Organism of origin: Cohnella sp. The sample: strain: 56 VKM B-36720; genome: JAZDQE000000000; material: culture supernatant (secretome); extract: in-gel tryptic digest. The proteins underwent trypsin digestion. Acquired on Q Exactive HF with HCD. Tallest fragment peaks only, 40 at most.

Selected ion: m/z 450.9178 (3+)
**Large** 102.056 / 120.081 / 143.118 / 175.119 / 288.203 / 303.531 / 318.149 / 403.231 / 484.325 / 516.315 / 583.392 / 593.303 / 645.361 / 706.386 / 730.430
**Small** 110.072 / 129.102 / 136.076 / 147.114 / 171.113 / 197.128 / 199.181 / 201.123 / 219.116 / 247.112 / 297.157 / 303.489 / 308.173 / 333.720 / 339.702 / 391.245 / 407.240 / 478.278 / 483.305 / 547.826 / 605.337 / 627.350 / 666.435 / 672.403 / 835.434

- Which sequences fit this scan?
  LGHVADLELDLR (99%)

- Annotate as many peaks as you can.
  imm. E = 102.06 | imm. H = 110.07 | a2 = 143.12 | b2 = 171.11 | y1 = 175.12 | y2 = 288.20 | b6(2+) = 297.16 | b3 = 308.17 | y3 = 403.23 | b4 = 407.24 | b5 = 478.28 | y4 = 516.32 | b6 = 593.30 | y5-H2O = 627.35 | y5 = 645.36 | b7 = 706.39 | b8 = 835.43

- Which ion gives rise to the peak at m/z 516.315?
  That peak, m/z 516.315, is y4: the last 4 residues (LDLR), charge 1+.

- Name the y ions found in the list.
  y1, y2, y3, y4 and y5.

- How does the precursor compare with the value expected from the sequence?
  The calculated m/z is 450.9174, so the error is +0.9 ppm.

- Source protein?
  YlmC/YmxH family sporulation protein (KB449_16340, A0ABT6TI89, Cohnella hashimotonis), residues 20 to 31.